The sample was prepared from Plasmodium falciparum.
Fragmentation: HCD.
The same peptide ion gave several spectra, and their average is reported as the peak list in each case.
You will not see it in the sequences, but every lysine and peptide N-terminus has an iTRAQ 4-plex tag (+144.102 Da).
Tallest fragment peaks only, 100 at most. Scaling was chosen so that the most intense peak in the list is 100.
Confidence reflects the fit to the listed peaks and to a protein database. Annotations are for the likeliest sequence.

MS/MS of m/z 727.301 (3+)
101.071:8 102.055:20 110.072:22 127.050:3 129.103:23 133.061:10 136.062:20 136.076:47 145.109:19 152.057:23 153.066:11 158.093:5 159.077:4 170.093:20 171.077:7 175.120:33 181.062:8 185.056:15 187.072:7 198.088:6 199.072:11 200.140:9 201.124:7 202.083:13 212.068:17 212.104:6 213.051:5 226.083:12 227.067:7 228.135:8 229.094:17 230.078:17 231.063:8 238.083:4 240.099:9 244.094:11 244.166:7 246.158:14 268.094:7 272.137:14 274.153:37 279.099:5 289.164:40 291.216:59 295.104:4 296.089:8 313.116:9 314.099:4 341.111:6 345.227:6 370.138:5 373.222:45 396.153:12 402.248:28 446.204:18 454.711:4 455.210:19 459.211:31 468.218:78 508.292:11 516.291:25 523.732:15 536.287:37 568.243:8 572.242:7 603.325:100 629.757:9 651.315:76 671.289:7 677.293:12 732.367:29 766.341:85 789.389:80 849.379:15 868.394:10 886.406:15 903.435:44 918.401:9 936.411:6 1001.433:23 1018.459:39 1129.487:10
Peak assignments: y1 +R (175.120); y2 +N (289.164); y3 +I (402.248); y4 +N (516.291); y5 +S (603.325); y6 +E (732.367); y7 +G (789.389); y8 +N (903.435); y9 +D (1018.459); b1 +E (274.153); b2 +V (373.222); b3 +Y (536.287); b4 +D (651.315); b5 +D (766.341); y1-NH3 (158.093); y2-NH3 (272.137); y8-NH3 (886.406); y9-NH3 (1001.433); y10-NH3 (1129.487); b6-H2O (849.379); b7-H3PO4 (936.411); a1 (246.158); a2 (345.227); a3 (508.292); GE-CO internal (159.077); GE internal (187.072); NI-CO internal (200.140); SN internal (202.083); NI internal (228.135); DN internal (230.078); DD internal (231.063); QD internal (244.094); YD internal (279.099); imm. Q (101.071); imm. E (102.055); imm. Y (136.076); cleaved tag (145.109)
Best candidate: EVYDDTS(ph)QDNGESNINR
Estimated confidence: 0.55
Alternative assignments: EVYDDT(ph)SQDNGESNINR - 0.40
Localization is not certain.